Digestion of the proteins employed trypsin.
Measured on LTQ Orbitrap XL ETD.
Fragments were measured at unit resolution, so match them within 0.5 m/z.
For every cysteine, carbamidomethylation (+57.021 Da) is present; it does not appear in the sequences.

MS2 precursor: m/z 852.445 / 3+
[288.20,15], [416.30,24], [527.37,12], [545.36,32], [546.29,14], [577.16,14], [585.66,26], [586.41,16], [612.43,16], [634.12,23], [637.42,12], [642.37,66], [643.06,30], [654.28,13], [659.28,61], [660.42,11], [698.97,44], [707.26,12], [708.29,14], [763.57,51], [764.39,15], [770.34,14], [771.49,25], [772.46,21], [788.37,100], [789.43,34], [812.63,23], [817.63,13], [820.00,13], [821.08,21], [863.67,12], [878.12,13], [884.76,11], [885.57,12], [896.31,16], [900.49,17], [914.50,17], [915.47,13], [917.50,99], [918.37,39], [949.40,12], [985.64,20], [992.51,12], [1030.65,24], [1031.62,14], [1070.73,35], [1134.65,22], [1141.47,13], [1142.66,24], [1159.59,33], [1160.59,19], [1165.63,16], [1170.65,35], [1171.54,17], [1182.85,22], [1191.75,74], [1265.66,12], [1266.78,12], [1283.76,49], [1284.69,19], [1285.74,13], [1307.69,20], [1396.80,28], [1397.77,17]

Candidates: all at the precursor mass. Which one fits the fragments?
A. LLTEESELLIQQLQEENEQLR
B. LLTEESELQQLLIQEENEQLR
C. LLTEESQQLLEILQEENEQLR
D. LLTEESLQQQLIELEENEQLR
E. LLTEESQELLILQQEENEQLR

The peptide is LLTEESLQQQLIELEENEQLR (D). Matches (b and y ions) = 14 for A, 13 for B, 11 for C, 16 for D and 9 for E.

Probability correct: 99%
Peak identities: 288.20 = y2; 416.30 = y3; 527.37 = y4-H2O; 545.36 = y4; 546.29 = y4 iso1; 642.37 = b11 2+; 659.28 = y5; 660.42 = y5 iso1; 698.97 = b12 2+; 763.57 = b13 2+; 788.37 = y6; 789.43 = y6 iso1; 812.63 = y13-H2O 2+; 820.00 = b14 2+; 884.76 = b15 2+; 885.57 = y14 2+; 900.49 = y7-NH3; 914.50 = b8; 917.50 = y7; 918.37 = y7 iso1; 985.64 = y16 2+; 1030.65 = y8; 1031.62 = y8 iso1; 1070.73 = b18 2+; 1134.65 = b19 2+; 1159.59 = y9; 1160.59 = y9 iso1; 1170.65 = b10; 1171.54 = b10 iso1; 1283.76 = b11; 1284.69 = b11 iso1; 1396.80 = b12; 1397.77 = b12 iso1